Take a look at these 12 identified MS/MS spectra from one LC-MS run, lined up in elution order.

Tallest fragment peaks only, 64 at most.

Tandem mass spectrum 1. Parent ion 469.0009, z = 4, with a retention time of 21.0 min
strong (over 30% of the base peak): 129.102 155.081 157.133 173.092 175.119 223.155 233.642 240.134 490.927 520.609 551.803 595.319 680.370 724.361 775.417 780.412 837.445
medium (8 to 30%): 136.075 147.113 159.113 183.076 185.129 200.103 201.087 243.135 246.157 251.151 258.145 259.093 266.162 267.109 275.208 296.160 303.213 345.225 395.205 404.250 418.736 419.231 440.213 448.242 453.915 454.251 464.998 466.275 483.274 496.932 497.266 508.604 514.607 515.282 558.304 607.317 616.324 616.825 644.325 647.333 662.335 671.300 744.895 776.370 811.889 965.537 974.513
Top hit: EALAEKEHKLEEYKR, near certain, 99%
PTMs: none
Fragment matches: y1+ (175.119); y2+ (303.213); y3+ (466.275); y3++ (233.642); y4+ (595.319); y5+ (724.361); y6+ (837.445); y6++ (419.231); y7+ (965.537); y7++ (483.274); y8++ (551.803); y9++ (616.324); y10++ (680.370); y10+++ (453.915); y11++ (744.895); y11+++ (496.932); y12++ (780.412); y12+++ (520.609); y13+++ (558.304); b2+ (201.087); y9-H2O++ (607.317); b2-H2O+ (183.076); b3-H2O+ (296.160); a2+ (173.092); int. AL-CO (157.133); int. AL (185.129); int. EK-H2O (240.134); int. LE (243.135); int. EK (258.145); int. EE (259.093); int. HK (266.162); int. EH (267.109); int. KEH (395.205); imm(Y) (136.075); y10+++ isotope (454.251); y11+++ isotope (497.266); y9++ isotope (616.825)

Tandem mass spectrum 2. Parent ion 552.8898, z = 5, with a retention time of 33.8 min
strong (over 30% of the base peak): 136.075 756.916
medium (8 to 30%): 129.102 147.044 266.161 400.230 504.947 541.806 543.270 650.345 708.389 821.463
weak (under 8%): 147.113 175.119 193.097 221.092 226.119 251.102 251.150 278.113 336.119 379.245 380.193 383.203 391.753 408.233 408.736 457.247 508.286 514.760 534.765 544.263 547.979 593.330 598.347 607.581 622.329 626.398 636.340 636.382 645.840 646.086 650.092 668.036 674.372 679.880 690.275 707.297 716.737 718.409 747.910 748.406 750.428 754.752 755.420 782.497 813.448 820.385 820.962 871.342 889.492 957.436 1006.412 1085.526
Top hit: YGDYNKEIHKPGYLANDRLLPQR, near certain, 99%
PTMs: none
Fragment matches: y1+ (175.119); y3+ (400.230); y5+ (626.398); y6+ (782.497); y6++ (391.753); y9++ (541.806); y10++ (598.347); y11++ (679.880); y12++ (708.389); y13++ (756.916); y13+++ (504.947); y14++ (820.962); y15++ (889.492); y15+++ (593.330); y18+++ (716.737); y19+++ (754.752); b2+ (221.092); b3+ (336.119); y3-NH3+ (383.203); y13-H2O++ (747.910); y13-NH3++ (748.406); a2+ (193.097); int. PQ (226.119); int. IH (251.150); int. HK (266.161); int. YN (278.113); int. IHK (379.245); int. EIH (380.193); int. KEIH (508.286); imm(Y) (136.075); y14++ isotope (821.463)

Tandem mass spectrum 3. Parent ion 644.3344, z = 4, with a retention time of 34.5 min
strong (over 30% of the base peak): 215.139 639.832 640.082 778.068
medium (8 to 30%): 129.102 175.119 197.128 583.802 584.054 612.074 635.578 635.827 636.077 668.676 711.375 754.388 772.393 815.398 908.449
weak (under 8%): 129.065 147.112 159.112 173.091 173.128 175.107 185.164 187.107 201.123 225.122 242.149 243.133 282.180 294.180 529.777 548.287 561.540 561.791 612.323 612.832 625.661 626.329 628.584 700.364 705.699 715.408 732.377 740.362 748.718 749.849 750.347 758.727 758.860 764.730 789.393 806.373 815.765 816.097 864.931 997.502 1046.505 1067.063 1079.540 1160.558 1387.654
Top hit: EIAEKEKERIEREKEELMER, very likely, 90%
PTMs: none
Fragment matches: y1+ (175.119); y4+ (548.287); y6+ (806.373); y14+++ (625.661); y15+++ (668.676); y16+++ (711.375); y17+++ (754.388); y18+++ (778.068); y18++++ (583.802); y19+++ (815.765); y19++++ (612.074); b2+ (243.133); y13-H2O++ (864.931); b2-H2O+ (225.122); a2+ (215.139); prec-H2O++++ (639.832); prec-NH3++++ (640.082); y18++++ isotope (584.054); y19++++ isotope (612.323); y19+++ isotope (816.097)

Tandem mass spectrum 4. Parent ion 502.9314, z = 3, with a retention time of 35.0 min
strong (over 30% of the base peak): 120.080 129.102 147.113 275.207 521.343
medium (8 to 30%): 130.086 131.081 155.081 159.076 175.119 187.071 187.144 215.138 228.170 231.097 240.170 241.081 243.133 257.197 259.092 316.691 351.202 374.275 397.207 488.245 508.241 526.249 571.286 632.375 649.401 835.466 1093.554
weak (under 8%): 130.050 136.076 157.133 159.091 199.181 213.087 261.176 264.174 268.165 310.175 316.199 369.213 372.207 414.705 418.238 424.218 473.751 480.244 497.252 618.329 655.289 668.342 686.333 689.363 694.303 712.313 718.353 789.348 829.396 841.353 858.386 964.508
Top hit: (carb)-KLEEEGEQFVKK, near certain, 99%
PTMs: carbamylation on the N-terminus
Fragment matches: y1+ (147.113); y2+ (275.207); y3+ (374.275); y4+ (521.343); y4++ (261.176); y5+ (649.401); y7+ (835.466); y7++ (418.238); y8+ (964.508); y9+ (1093.554); y11++ (668.342); b7+ (858.386); y1-H2O+ (129.102); y1-NH3+ (130.086); y5-NH3+ (632.375); y5-NH3++ (316.691); y8-H2O++ (473.751); b2-NH3+ (268.165); b3-NH3+ (397.207); b4-NH3+ (526.249); b5-NH3+ (655.289); b6-NH3+ (712.313); b7-NH3+ (841.353); a2+ (257.197); prec-NH3+++ (497.252); int. EG-CO (159.076); int. EG (187.071); int. LE-CO (215.138); int. VK (228.170); int. EE-CO (231.097); int. EE-H2O (241.081); int. LE (243.133); int. EE (259.092); imm(F) (120.080)

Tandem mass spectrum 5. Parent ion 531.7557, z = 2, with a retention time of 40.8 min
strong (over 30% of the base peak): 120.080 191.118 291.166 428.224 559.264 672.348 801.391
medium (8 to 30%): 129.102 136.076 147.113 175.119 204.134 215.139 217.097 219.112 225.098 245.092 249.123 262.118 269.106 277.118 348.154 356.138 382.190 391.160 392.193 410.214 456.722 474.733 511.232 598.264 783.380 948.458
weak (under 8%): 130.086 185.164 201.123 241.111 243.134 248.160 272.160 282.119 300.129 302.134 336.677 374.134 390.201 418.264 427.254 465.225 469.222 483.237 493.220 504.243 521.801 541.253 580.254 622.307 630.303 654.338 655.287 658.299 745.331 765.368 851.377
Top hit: (carb)-AFELMHSGK, near certain, 99%
PTMs: carbamylation on the N-terminus
Fragment matches: y1+ (147.113); y2+ (204.134); y3+ (291.166); y4+ (428.224); y5+ (559.264); y6+ (672.348); y6++ (336.677); y7+ (801.391); y8+ (948.458); y8++ (474.733); b2+ (262.118); b3+ (391.160); b4+ (504.243); y1-H2O+ (129.102); y1-NH3+ (130.086); y4-H2O+ (410.214); y5-H2O+ (541.253); y6-H2O+ (654.338); y7-H2O+ (783.380); y7-H2O++ (392.193); int. EL-CO (215.139); int. HS (225.098); int. MH-CO (241.111); int. EL (243.134); int. FE-CO (249.123); int. MH (269.106); int. FE (277.118); int. HSG (282.119); int. MHS (356.138); int. LMH (382.190); int. FEL (390.201); int. LMHS (469.222); int. ELMH (511.232); imm(F) (120.080)

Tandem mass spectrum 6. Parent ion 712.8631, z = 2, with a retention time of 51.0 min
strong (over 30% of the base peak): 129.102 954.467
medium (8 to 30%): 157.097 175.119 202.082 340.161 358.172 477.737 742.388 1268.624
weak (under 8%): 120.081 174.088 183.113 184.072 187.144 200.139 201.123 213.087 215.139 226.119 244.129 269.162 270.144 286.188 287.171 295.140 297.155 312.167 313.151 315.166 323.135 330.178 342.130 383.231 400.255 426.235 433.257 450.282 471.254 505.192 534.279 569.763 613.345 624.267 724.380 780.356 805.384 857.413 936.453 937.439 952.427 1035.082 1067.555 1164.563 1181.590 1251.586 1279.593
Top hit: (carb)-ISNIPDEYFKR, near certain, 99%
PTMs: carbamylation on the N-terminus
Fragment matches: y1+ (175.119); y3+ (450.282); y4+ (613.345); y5+ (742.388); y6+ (857.413); y7+ (954.467); y7++ (477.737); y8+ (1067.555); y8++ (534.279); y9+ (1181.590); y10+ (1268.624); b1+ (157.097); b2+ (244.129); b3+ (358.172); b4+ (471.254); y2-NH3+ (286.188); y3-NH3+ (433.257); y5-H2O+ (724.380); y7-H2O+ (936.453); y7-NH3+ (937.439); y9-NH3+ (1164.563); b2-H2O+ (226.119); b3-H2O+ (340.161); a1+ (129.102); a3+ (330.178); int. SN-CO (174.088); int. SN-H2O (184.072); int. SN (202.082); int. PD (213.087); int. SNI-H2O (297.155); int. SNI (315.166); int. PDE (342.130); int. PDEY (505.192); int. PDEYFK (780.356); imm(F) (120.081)

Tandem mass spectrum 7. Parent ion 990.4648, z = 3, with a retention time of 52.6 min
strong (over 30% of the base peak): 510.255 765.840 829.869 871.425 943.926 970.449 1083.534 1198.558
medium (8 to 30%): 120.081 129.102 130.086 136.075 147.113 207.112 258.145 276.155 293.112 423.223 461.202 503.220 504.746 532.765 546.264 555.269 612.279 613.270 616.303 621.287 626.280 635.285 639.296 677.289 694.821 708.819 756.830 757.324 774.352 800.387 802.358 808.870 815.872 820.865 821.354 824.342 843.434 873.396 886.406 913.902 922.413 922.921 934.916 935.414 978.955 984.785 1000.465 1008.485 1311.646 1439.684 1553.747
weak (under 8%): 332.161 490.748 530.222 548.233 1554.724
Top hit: (carb)-STDRLPSAHTC(cam)FNQLDLPAYESFEK, near certain, 99%
PTMs: carbamylation on the N-terminus and carbamidomethylation on C11
Fragment matches: y1+ (147.113); y2+ (276.155); y3+ (423.223); y4+ (510.255); y5+ (639.296); y6+ (802.358); y7+ (873.396); y8+ (970.449); y9+ (1083.534); y10+ (1198.558); y11+ (1311.646); y13+ (1553.747); b4+ (503.220); b5+ (616.303); b7+ (800.387); b8+ (871.425); b9+ (1008.485); b9++ (504.746); b10++ (555.269); b11++ (635.285); b12++ (708.819); b13++ (765.840); b14++ (829.869); b15++ (886.406); b16++ (943.926); b17++ (1000.465); y1-H2O+ (129.102); y1-NH3+ (130.086); y2-H2O+ (258.145); y5-H2O+ (621.287); y15-NH3++ (922.413); b10-H2O++ (546.264); b11-H2O++ (626.280); b13-H2O++ (756.830); b13-NH3++ (757.324); b14-H2O++ (820.865); b14-NH3++ (821.354); b16-H2O++ (934.916); b16-NH3++ (935.414); a8+ (843.434); prec-NH3+++ (984.785); int. YE (293.112); int. PAY (332.161); int. PAYE (461.202); int. PAYES (548.233); imm(F) (120.081); imm(Y) (136.075); y15-NH3++ isotope (922.921)

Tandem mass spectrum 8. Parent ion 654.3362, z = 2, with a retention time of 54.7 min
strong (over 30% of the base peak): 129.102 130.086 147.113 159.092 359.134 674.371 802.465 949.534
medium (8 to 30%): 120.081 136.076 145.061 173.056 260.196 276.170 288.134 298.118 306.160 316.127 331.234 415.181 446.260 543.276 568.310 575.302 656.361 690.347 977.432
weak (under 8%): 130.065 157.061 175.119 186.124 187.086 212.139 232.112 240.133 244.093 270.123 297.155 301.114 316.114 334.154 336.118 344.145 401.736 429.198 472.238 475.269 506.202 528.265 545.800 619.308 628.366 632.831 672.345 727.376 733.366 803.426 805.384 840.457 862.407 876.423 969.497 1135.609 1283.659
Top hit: (carb)-EWFKVEDAIK, near certain, 99%
PTMs: carbamylation on the N-terminus
Fragment matches: y1+ (147.113); y2+ (260.196); y3+ (331.234); y4+ (446.260); y5+ (575.302); y6+ (674.371); y7+ (802.465); y7++ (401.736); y8+ (949.534); y8++ (475.269); y9+ (1135.609); y9++ (568.310); b1+ (173.056); b2+ (359.134); b3+ (506.202); b5+ (733.366); b6+ (862.407); b7+ (977.432); y1-H2O+ (129.102); y1-NH3+ (130.086); y6-H2O+ (656.361); a1+ (145.061); int. FK (276.170); int. WF-CO (306.160); int. EDA (316.114); int. WF (334.154); int. VED (344.145); int. VEDA (415.181); int. EDAI (429.198); int. KVED (472.238); imm(F) (120.081); imm(W) (159.092)

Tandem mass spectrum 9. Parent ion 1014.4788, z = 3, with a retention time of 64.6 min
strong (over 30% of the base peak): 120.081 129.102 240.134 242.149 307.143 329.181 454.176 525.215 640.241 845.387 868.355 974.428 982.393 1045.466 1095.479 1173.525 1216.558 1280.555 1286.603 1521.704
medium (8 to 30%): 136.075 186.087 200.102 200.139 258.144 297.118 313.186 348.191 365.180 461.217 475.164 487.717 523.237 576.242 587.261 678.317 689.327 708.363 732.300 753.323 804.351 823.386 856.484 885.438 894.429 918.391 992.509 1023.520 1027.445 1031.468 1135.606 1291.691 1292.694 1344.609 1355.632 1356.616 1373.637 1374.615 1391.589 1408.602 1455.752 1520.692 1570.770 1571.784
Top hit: KESEEELEAQISFLQGQLNDLDAM(ox)C(cam)K, near certain, 99%
PTMs: oxidation on M24 and carbamidomethylation on C25
Fragment matches: y2+ (307.143); y3+ (454.176); y4+ (525.215); y5+ (640.241); y6+ (753.323); y7+ (868.355); y8+ (982.393); y9+ (1095.479); y11+ (1280.555); y12+ (1408.602); y13+ (1521.704); b2+ (258.144); b6+ (732.300); b7+ (845.387); b8+ (974.428); b8++ (487.717); b9+ (1045.466); b9++ (523.237); b10+ (1173.525); b10++ (587.261); b11+ (1286.603); b12+ (1373.637); b13+ (1520.692); y1-H2O+ (129.102); y4-CH4SO+ (461.217); y5-CH4SO+ (576.242); y6-CH4SO+ (689.327); y7-CH4SO+ (804.351); y8-CH4SO+ (918.391); y11-CH4SO+ (1216.558); y12-CH4SO+ (1344.609); y12-NH3+ (1391.589); b2-H2O+ (240.134); b9-H2O+ (1027.445); b12-H2O+ (1355.632); b12-NH3+ (1356.616); b12-H2O++ (678.317); int. QG (186.087); int. AQ (200.102); int. QI (242.149); int. AQI (313.186); int. QIS (329.181); int. ISF (348.191); int. ESEE (475.164); imm(F) (120.081)

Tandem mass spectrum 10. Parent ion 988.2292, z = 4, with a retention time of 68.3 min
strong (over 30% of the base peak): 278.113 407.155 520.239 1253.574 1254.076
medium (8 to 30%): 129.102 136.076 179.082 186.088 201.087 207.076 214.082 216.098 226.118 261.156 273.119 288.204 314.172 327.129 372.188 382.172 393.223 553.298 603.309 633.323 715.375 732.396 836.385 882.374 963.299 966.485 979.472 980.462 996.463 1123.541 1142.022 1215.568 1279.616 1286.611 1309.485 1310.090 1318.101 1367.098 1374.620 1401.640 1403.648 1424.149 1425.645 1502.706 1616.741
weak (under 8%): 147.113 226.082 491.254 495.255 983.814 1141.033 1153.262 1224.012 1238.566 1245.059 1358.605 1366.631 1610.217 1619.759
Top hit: (carb)-YAELLVSQGVVNQPEYEEEISKYDKIC(cam)EEAFAR, very likely, 90%
PTMs: carbamylation on the N-terminus and carbamidomethylation on C27
Fragment matches: y3+ (393.223); y7+ (882.374); y9+ (1123.541); y10+ (1238.566); y11+ (1401.640); y20++ (1253.574); y22++ (1374.620); y23++ (1424.149); b1+ (207.076); b2+ (278.113); b3+ (407.155); b4+ (520.239); b5+ (633.323); b6+ (732.396); y20-NH3++ (1245.059); a1+ (179.082); int. QG (186.088); int. AE (201.087); int. SQ (216.098); int. QP (226.118); int. SQG (273.119); int. AEL (314.172); int. VSQG (372.188); imm(Y) (136.076); y20++ isotope (1254.076)

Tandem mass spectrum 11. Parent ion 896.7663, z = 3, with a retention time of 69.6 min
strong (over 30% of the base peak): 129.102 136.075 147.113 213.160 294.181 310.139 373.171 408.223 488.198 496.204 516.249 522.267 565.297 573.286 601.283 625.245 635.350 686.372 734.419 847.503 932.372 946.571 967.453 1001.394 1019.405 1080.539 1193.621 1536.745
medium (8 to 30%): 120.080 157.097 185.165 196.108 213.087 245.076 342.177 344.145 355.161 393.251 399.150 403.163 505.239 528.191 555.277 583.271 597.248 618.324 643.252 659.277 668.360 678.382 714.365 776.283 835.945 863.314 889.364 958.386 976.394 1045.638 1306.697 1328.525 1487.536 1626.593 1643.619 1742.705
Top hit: (carb)-IYSHDGTDSPPDADEVVIVLNNFK, near certain, 99%
PTMs: carbamylation on the N-terminus
Fragment matches: y1+ (147.113); y2+ (294.181); y3+ (408.223); y4+ (522.267); y5+ (635.350); y6+ (734.419); y7+ (847.503); y8+ (946.571); y9+ (1045.638); b1+ (157.097); b5+ (659.277); b8+ (932.372); b9+ (1019.405); b12+ (1328.525); b16+ (1742.705); y4-NH3+ (505.239); y5-NH3+ (618.324); b9-H2O+ (1001.394); a1+ (129.102); int. VI-CO (185.165); int. PD (213.087); int. VI (213.160); int. DE (245.076); int. PPD (310.139); int. LNN (342.177); int. DEV (344.145); int. PDAD (399.150); int. PPDAD (496.204); int. PDADE (528.191); int. PPDADE (625.245); imm(F) (120.080); imm(Y) (136.075)

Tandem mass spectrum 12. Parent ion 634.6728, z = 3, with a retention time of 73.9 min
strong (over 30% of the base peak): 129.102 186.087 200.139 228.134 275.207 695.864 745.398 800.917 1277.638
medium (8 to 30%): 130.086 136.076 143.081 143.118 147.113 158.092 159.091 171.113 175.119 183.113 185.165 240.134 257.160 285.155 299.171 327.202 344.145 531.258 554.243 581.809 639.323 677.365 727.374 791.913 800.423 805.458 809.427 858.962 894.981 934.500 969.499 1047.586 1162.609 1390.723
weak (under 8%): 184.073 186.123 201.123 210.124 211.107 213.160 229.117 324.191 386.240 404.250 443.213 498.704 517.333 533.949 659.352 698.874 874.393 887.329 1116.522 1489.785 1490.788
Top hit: (carb)-AAVQVLDDIEKC(cam)LEKK, near certain, 99%
PTMs: carbamylation on the N-terminus and carbamidomethylation on C12
Fragment matches: y1+ (147.113); y2+ (275.207); y3+ (404.250); y4+ (517.333); y5+ (677.365); y6+ (805.458); y7+ (934.500); y8+ (1047.586); y9+ (1162.609); y9++ (581.809); y10+ (1277.638); y10++ (639.323); y11+ (1390.723); y11++ (695.864); y12+ (1489.785); y12++ (745.398); y13++ (809.427); y14++ (858.962); b2+ (186.087); b3+ (285.155); y1-H2O+ (129.102); y1-NH3+ (130.086); y3-H2O+ (386.240); y5-H2O+ (659.352); y13-H2O++ (800.423); y13-NH3++ (800.917); a2+ (158.092); a3+ (257.160); int. AV-CO (143.118); int. AV (171.113); int. VL-CO (185.165); int. VQ-CO (200.139); int. LD-CO (201.123); int. VL (213.160); int. VQ (228.134); int. LD (229.117); int. AVQ (299.171); int. VQV (327.202); int. LDD (344.145); int. VLDD (443.213); int. IEKC(cam) (531.258); y12+ isotope (1490.788)

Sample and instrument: Sample source (organism): Homo sapiens. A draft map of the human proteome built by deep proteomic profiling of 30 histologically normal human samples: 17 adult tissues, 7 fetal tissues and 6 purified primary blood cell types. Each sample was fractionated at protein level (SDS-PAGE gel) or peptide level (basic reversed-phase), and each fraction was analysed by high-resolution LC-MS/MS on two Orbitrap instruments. Sample conditions: clinical group: histologically normal; time: fetal; material: testis; extract: basic reversed-phase peptide fractionation; method: basic reversed-phase fractionation, LTQ Orbitrap Elite; fraction: 06. Digestion: trypsin. The data were collected using HCD fragmentation.